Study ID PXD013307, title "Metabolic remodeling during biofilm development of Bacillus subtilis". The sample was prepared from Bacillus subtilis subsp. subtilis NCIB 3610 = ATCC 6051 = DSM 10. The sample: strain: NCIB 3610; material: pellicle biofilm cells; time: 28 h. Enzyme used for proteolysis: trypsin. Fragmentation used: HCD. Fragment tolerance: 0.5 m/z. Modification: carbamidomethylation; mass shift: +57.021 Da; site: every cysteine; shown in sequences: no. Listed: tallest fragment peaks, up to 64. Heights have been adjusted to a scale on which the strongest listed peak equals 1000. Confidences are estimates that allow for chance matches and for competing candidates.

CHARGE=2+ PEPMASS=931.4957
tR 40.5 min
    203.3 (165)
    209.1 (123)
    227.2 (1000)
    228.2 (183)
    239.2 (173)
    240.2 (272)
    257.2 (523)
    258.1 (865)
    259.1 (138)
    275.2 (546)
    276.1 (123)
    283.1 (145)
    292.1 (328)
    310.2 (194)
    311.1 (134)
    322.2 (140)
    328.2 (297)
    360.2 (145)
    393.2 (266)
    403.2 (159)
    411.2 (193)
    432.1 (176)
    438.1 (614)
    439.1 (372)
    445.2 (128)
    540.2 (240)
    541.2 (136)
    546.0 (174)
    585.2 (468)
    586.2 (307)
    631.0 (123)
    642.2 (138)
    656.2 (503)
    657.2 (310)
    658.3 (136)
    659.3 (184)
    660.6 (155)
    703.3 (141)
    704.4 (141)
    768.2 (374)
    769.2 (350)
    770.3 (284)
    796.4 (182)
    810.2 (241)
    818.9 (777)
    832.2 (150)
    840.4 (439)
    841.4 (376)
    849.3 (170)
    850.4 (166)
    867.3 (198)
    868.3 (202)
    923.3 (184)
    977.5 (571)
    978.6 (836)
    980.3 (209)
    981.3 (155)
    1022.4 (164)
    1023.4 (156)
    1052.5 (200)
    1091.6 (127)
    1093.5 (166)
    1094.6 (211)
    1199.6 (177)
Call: LITTNDNIHALAFYQK - very strong, 99%
Elemental formula: C85H132N22O25 | Bond coverage: 12 of 15 | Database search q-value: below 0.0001 | Protein match: Uncharacterized protein YxbD (yxbD, P46328) | Residues: 100-115 | Taxon: Bacillus subtilis | Neutral mass: 1860.977 Da | Order not shown by the fragments: T4-N5, Q15-K16
Labelled peaks:
209.1	b2-H2O
227.2	b2
257.2	y2-H2O
275.2	y2
310.2	b3-H2O
328.2	b3
411.2	b4-H2O
438.1	y3
546.0	y9++
585.2	y4
656.2	y5
658.3	b6
660.6	y11++
768.2	y13++
818.9	y14++
840.4	y7
867.3	b8-H2O
868.3	b8-NH3
977.5	y8
1022.4	b9
1093.5	b10